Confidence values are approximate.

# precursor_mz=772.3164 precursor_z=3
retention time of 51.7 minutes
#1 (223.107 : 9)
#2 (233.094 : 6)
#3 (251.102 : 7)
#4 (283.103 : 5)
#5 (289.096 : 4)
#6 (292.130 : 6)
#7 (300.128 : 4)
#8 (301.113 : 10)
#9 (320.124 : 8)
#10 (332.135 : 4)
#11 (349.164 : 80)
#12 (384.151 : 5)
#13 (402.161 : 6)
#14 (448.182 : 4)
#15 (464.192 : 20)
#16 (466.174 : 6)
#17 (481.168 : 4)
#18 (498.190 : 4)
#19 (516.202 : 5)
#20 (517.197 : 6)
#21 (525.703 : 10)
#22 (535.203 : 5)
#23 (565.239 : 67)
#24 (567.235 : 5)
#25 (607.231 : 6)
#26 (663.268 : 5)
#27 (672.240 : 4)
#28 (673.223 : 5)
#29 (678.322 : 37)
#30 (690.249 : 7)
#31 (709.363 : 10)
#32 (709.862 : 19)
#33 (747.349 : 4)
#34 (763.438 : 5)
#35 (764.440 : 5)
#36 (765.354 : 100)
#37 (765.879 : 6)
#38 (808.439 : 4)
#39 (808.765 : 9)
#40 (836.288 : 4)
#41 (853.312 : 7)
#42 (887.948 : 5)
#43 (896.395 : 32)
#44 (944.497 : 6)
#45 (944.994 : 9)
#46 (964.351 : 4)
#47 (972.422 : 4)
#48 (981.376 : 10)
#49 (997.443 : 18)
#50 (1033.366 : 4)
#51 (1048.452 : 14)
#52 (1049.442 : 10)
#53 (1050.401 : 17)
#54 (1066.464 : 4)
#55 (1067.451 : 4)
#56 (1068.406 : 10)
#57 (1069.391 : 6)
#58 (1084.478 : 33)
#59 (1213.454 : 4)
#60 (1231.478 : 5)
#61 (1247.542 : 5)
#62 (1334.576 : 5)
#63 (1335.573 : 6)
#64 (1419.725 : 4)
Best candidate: N[+0.9840]GQTNC[+71.0371]YQSYSTMSITDC[+71.0371]R
Chance of being right: 0.90
Not ruled out: NGQ[+0.9840]TNC[+71.0371]YQSYSTMSITDC[+71.0371]R [0.05]
Localization is not certain.
Mods: deamidation on N1, propionamide on C6 and propionamide on C18 | Chemical formula: C92H143N27O37S3 | Precursor mass error: -1.1 ppm | Share of listed intensity explained: 76% | Bond coverage: 15 of 18 | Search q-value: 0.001 | Protein match: Ribonuclease pancreatic (RNASE1, P61823) | Observed mass: 2313.927 Da | Order not shown by the fragments: N1-Q3, C18-R19
Fragment annotation, assuming the first:
223.107 → int SY-28
233.094 → int TM
251.102 → int SY
283.103 → b3-18
289.096 → int NC[+71.0371]
292.130 → int YQ
301.113 → b3
332.135 → y2-17
349.164 → y2
384.151 → b4-18
402.161 → b4
464.192 → y3
466.174 → int C[+71.0371]YQ
498.190 → b5-18
516.202 → b5
565.239 → y4
672.240 → b6-18
673.223 → b6-17
678.322 → y5
690.249 → b6
747.349 → y6-18
765.354 → y6
836.288 → b7-17
853.312 → b7
896.395 → y7
964.351 → b8-17
981.376 → b8
997.443 → y8
1050.401 → b9-18
1066.464 → y9-18
1067.451 → y9-17
1068.406 → b9
1084.478 → y9
1213.454 → b10-18
1231.478 → b10
1247.542 → y10
1334.576 → y11
1335.573 → y11 isotope

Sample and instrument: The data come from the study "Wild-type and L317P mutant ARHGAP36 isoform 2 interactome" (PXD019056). organism=Mus musculus. Digestion of the proteins employed trypsin.